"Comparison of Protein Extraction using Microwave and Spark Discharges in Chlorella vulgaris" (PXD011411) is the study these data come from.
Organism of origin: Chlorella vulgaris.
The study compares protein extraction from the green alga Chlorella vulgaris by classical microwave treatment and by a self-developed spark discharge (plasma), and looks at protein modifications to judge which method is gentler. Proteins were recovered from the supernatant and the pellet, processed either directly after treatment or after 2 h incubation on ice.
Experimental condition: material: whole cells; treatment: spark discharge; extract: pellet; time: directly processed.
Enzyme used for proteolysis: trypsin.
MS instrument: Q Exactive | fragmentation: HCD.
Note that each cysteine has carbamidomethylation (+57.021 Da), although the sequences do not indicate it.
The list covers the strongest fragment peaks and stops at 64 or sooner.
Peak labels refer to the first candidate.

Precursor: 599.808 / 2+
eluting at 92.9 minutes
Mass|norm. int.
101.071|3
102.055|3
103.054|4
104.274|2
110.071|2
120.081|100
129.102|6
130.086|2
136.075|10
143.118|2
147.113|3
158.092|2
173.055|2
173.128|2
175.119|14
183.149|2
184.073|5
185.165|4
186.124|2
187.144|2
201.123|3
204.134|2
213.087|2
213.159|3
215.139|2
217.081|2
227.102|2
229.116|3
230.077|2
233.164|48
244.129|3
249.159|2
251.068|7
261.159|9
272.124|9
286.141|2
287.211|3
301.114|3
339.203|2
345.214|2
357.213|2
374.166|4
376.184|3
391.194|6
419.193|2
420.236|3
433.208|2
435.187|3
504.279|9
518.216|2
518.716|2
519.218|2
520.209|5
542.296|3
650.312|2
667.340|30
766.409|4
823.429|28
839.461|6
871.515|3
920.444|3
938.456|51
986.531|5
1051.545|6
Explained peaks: y1 +R = 175.119 | y3 +SE = 391.194 | y4 +L = 504.279 | y5 +Y = 667.340 | y6 +V = 766.409 | y7 +G = 823.429 | y8 +D = 938.456 | y9 +L = 1051.545 | b2 +FL = 261.159 | b3 +D = 376.184 | b4 +G = 433.208 | y1-NH3 = 158.092 | y3-NH3 = 374.166 | y5-NH3 = 650.312 | y8-H2O = 920.444 | a2 = 233.164 | int DG = 173.055 | int LS-CO = 173.128 | int LS = 201.123 | int SE = 217.081 | int LD = 229.116 | int DGV = 272.124 | int LDG = 286.141 | int DGVY = 435.187 | imm. E = 102.055 | imm. F = 120.081 | imm. Y = 136.075
Hits:
1. FLDGVYLSER, 0.99
PTMs: none; Molecular formula: C55H83N13O17; Calculated mass: 1197.6030 Da; Intensity explained: 77%; Source protein: Large ribosomal subunit protein uL6 alpha-beta domain-containing protein (D9Q98_000867, A0A9D4U043)